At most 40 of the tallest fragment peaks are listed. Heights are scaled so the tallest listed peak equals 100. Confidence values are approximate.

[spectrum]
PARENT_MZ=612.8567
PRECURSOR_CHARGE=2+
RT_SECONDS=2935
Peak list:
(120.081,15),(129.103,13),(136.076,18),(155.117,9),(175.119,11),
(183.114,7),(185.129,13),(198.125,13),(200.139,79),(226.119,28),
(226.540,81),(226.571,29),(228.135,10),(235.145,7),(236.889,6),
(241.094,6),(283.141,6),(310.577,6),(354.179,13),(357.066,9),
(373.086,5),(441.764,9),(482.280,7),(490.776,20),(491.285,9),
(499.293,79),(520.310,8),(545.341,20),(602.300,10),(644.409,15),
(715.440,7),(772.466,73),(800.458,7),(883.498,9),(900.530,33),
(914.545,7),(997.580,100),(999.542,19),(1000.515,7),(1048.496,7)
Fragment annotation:
y1	175.119
internal PQ-CO	198.125
a2	200.139
internal PQ	226.119
b2	228.135
internal PQG	283.141
internal PQGA	354.179
y9-H2O++	441.764
y10-NH3++	490.776
y10++	499.293
y5	545.341
y6	644.409
y7	715.440
y8	772.466
y9-NH3	883.498
y9	900.530
y10	997.580
Matches: {"NIPQGAVGLVTR": "99%"}
Modifications: none | Theoretical neutral mass: 1223.6986 Da | Error: +0.2 ppm | Explained intensity: 63% | Bond coverage: 7 of 11 | Precursor neutral mass: 1223.699 Da | Residues the ladder does not order: N1-I2, G8-T11

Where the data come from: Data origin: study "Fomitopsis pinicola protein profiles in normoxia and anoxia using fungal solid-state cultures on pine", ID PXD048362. The sample material stems from Fomitopsis pinicola. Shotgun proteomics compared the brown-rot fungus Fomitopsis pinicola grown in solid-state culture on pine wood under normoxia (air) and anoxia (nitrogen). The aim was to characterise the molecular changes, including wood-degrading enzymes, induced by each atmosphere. Enzyme: trypsin. The spectra were recorded on Orbitrap Exploris 480.